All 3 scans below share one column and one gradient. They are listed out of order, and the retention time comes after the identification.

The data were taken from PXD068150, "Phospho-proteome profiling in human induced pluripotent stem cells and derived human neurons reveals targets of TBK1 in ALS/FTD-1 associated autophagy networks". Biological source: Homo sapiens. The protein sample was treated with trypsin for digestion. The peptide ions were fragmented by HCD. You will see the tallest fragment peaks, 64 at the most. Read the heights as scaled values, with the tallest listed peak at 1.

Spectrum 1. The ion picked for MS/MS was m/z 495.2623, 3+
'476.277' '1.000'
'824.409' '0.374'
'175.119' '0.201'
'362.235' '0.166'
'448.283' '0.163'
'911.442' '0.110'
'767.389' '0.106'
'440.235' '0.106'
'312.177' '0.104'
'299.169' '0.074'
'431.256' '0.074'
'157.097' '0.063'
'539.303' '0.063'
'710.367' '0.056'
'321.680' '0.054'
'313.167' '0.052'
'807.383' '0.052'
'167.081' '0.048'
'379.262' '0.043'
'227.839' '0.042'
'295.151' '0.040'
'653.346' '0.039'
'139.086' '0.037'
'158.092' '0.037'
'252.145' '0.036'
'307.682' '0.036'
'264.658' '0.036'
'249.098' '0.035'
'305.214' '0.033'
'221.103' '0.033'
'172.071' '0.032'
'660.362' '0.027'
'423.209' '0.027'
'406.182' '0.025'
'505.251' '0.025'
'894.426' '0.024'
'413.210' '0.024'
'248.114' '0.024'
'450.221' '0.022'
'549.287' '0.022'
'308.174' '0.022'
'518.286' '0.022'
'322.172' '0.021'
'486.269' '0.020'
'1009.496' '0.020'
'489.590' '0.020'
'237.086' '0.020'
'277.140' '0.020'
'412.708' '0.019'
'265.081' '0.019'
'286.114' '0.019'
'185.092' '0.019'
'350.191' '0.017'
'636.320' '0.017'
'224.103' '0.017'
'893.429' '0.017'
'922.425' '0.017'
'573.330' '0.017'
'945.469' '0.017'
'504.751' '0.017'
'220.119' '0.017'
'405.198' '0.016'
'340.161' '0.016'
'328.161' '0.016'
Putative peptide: [+304.2071]-GNPSGGGNVQHR
Confidence: 0.99
Not ruled out: none
Ions assigned: 157.097 [int. PS-28], 158.092 [y1-17], 167.081 [int. PS-18], 172.071 [int. GN], 175.119 [y1], 185.092 [int. PS], 286.114 [int. GGGN], 295.151 [y2-17], 305.214 [cleaved tag], 312.177 [y2], 328.161 [int. GGNV], 362.235 [b1], 412.708 [y8^2+], 423.209 [y3-17], 440.235 [y3], 448.283 [a2], 476.277 [b2], 504.751 [y10^2+], 539.303 [y4], 573.330 [b3], 636.320 [y5-17], 653.346 [y5], 660.362 [b4], 710.367 [y6], 767.389 [y7], 807.383 [y8-17], 824.409 [y8], 893.429 [y9-18], 911.442 [y9], 945.469 [b8]
Recorded at 55.4 min

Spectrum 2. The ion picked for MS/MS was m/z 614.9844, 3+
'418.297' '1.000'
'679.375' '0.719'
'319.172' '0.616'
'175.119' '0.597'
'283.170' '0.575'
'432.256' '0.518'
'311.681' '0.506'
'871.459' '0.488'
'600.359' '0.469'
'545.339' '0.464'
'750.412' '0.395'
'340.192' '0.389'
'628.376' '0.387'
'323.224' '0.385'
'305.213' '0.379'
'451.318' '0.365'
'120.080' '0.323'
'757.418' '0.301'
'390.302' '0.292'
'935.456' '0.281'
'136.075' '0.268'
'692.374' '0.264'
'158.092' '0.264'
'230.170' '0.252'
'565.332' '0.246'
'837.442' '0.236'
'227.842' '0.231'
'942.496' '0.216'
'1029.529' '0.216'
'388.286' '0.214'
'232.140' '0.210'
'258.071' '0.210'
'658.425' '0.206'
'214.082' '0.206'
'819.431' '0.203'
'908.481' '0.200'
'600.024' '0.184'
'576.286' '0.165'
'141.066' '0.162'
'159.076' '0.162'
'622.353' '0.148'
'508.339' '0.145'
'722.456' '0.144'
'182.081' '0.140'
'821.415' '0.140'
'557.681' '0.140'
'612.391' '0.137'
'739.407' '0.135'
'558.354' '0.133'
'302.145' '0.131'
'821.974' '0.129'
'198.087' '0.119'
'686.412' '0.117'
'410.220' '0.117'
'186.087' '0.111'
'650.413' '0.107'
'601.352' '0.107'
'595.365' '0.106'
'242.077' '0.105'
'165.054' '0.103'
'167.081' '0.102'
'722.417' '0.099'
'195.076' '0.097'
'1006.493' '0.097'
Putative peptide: [+304.2071]-IM[+15.9949]GGASANEM[+15.9949]LLSGR
Confidence: 0.99
Not ruled out: none
Ions assigned: 141.066 [int. AS-18], 158.092 [y1-17], 159.076 [int. AS], 175.119 [y1], 186.087 [int. AN], 232.140 [y2], 302.145 [y3-17], 305.213 [cleaved tag], 319.172 [y3], 390.302 [a1], 418.297 [b1], 432.256 [y4], 545.339 [y5], 558.354 [b3-64], 565.332 [b2], 622.353 [b3], 628.376 [y6-64], 679.375 [b4], 686.412 [b5-64], 692.374 [y6], 722.417 [a5], 750.412 [b5], 757.418 [y7-64], 819.431 [b6-18], 821.415 [y7], 837.442 [b6], 871.459 [y8-64], 908.481 [b7], 935.456 [y8], 942.496 [y9-64], 1006.493 [y9], 1029.529 [y10-64]
Recorded at 127.1 min

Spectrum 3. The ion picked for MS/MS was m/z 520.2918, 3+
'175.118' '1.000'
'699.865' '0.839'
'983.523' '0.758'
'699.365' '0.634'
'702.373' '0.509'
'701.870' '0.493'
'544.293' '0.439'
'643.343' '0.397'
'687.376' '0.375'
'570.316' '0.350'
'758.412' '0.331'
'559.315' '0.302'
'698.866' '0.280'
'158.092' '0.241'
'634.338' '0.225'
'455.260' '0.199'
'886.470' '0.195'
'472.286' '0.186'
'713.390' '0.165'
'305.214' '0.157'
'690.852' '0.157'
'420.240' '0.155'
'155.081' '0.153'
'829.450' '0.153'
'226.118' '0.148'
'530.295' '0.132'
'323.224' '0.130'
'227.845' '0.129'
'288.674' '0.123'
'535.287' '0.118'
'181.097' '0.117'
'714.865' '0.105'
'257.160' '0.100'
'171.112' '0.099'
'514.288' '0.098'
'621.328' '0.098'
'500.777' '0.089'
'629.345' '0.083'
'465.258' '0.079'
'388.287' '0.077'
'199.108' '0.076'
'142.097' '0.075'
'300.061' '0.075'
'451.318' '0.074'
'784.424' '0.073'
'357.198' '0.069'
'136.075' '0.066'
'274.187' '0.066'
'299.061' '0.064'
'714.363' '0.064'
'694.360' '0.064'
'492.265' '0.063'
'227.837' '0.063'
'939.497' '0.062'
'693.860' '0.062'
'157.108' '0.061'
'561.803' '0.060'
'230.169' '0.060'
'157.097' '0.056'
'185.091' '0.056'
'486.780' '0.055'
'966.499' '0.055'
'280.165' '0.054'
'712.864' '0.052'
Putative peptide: [+304.2071]-DRPGAAGASPTVR
Confidence: 0.99
Not ruled out: none
Ions assigned: 155.081 [int. PG], 157.097 [int. SP-28], 157.108 [y1-18], 158.092 [y1-17], 171.112 [int. PT-28], 175.118 [y1], 181.097 [int. PT-18], 185.091 [int. SP], 199.108 [int. PT], 226.118 [int. PGA], 257.160 [y2-17], 274.187 [y2], 280.165 [y5^2+], 288.674 [b2^2+], 305.214 [cleaved tag], 357.198 [b4-17^2+], 420.240 [b1], 455.260 [y4-17], 465.258 [b7^2+], 472.286 [y4], 492.265 [y11^2+], 500.777 [b8^2+], 514.288 [precursor-18^3+], 535.287 [b9-18^2+], 544.293 [b9^2+], 559.315 [y5], 561.803 [y12-17^2+], 570.316 [y12^2+], 634.338 [b11-18^2+], 643.343 [b11^2+], 687.376 [y7], 713.390 [b4-17], 758.412 [y8], 784.424 [b5-17], 829.450 [y9], 886.470 [y10], 966.499 [y11-17], 983.523 [y11]
Recorded at 74.1 min